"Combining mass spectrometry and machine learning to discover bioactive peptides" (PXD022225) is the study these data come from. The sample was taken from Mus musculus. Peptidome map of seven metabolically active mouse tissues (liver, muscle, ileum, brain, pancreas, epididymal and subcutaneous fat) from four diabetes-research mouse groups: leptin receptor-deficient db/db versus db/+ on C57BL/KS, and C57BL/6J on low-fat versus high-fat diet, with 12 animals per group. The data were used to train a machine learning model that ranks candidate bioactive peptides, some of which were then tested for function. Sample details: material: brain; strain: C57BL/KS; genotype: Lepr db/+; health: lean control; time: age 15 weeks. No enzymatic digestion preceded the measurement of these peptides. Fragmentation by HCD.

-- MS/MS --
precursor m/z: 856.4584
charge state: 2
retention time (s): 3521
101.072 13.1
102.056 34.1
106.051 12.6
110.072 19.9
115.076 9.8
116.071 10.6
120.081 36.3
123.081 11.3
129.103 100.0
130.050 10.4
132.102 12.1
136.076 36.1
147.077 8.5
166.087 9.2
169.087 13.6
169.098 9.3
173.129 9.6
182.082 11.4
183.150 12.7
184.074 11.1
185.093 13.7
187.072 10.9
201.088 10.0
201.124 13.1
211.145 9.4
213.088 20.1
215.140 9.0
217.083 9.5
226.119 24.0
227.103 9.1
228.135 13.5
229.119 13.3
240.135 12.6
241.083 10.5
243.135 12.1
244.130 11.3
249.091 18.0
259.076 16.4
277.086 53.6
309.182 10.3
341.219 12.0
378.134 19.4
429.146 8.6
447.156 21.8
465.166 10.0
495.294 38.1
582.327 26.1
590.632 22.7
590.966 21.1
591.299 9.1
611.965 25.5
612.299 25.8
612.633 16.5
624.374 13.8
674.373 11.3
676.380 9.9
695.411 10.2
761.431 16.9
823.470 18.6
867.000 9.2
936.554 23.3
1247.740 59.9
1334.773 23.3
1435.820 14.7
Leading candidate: M[Oxidation]ETSPTLLQISPGPPK
Match probability: 0.99
Chemical formula: C75H126N18O25S
Precursor mass error: +9.4 ppm
Intensity explained: 47%
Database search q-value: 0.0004
Protein: Rab11 family-interacting protein 5 (Rab11fip5, Q8R361)
Taxon: Mus musculus
Neutral mass: 1710.902 Da
Order not fixed by the main ion series: M1-E2, P5-L7, P12-G13, P14-K16
Assignments:
| m/z | ion |
|---|---|
| 341.219 | y3 |
| 495.294 | y5 |
| 582.327 | y6 |
| 695.411 | y7 |
| 823.470 | y8 |
| 936.554 | y9 |
| 1247.740 | y12 |
| 624.374 | y12(2+) |
| 1334.773 | y13 |
| 1435.820 | y14 |
| 277.086 | b2 |
| 378.134 | b3 |
| 465.166 | b4 |
| 129.103 | y1-18 |
| 213.088 | b2-64 |
| 259.076 | b2-18 |
| 447.156 | b4-18 |
| 249.091 | a2 |
| 101.072 | imm(Q) |
| 102.056 | imm(E) |